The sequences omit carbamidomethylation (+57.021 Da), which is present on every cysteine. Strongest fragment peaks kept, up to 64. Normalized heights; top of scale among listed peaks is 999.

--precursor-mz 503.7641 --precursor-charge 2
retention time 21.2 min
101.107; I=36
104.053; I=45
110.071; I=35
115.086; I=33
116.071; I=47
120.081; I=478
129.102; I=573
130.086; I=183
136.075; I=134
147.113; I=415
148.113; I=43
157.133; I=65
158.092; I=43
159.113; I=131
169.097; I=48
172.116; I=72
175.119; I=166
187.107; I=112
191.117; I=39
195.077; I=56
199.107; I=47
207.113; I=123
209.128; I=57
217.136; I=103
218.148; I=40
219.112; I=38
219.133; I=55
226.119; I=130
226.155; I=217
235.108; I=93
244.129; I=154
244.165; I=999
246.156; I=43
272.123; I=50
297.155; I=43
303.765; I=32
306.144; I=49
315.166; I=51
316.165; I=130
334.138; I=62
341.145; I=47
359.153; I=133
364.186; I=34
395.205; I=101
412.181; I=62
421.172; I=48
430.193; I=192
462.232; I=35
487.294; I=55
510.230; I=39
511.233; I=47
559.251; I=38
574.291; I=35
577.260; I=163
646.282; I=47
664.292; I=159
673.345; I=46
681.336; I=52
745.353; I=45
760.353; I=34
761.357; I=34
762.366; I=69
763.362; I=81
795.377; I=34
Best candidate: VSFADKDPK
Match probability: 0.99
Close rivals: none close
Molecular formula: C45H71N11O15 | Mass error: +0.5 ppm | Bonds covered: 4 of 8 | Precursor neutral mass: 1005.514 Da | Stretches of unproven order: V1-S2, A4-D7
Annotated peaks: y1+ = 147.113; y2+ = 244.165; y6+ = 673.345; b2+ = 187.107; b7+ = 763.362; y1-H2O+ = 129.102; y1-NH3+ = 130.086; y2-H2O+ = 226.155; b2-H2O+ = 169.097; b3-H2O+ = 316.165; b7-H2O+ = 745.353; a2+ = 159.113; int. SFA = 306.144; int. ADK = 315.166; int. FAD = 334.138; int. DKD = 359.153; int. SFAD = 421.172; int. ADKD = 430.193; int. FADK = 462.232; Imm-K = 101.107; Imm-F = 120.081

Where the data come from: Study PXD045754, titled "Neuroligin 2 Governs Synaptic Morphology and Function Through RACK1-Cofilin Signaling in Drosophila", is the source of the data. The specimen is from Drosophila melanogaster. Conditions of this sample: extract: affinity pull-down. Proteins were digested with trypsin. Measured on Q Exactive (HCD).